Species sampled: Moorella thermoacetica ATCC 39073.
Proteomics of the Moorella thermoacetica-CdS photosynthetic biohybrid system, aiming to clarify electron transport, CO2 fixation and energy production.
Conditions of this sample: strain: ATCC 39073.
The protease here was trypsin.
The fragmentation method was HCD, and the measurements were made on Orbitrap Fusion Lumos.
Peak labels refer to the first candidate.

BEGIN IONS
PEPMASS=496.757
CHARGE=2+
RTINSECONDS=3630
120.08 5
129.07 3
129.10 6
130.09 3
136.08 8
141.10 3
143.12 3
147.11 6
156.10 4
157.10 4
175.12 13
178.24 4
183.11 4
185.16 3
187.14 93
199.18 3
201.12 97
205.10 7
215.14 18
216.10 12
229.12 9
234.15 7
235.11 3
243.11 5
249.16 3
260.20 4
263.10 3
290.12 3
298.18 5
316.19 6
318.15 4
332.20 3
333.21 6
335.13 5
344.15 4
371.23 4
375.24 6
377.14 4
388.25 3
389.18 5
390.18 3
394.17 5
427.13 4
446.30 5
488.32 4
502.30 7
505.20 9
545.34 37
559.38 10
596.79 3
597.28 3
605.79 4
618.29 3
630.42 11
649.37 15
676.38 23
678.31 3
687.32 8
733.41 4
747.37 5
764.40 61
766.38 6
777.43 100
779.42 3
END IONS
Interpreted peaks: 147.11 = y1 +K | 260.20 = y2 +L | 388.25 = y3 +Q | 502.30 = y4 +N | 649.37 = y5 +F | 764.40 = y6 +D | 229.12 = b2 +DI | 344.15 = b3 +D | 129.10 = y1-18 | 130.09 = y1-17 | 371.23 = y3-17 | 747.37 = y6-17 | 201.12 = a2 | 377.14 = internal DFN | 390.18 = internal FNQ | 505.20 = internal DFNQ | 120.08 = immonium F
Top hit: DIDFNQLK
Est. probability: 0.99
Close rivals: n/a
Modified residues: none
Chemical formula: C44H69N11O15
Matched intensity: 33%
Order not fixed by the main ion series: D1-I2
Likely interfering peptide: TITMGISLR, 2+, precursor 496.28. Ions: 175.12 = y1 | 215.14 = b2 | 316.19 = b3 | 375.24 = y3 | 488.32 = y4 | 545.34 = y5 | 676.38 = y6 | 777.43 = y7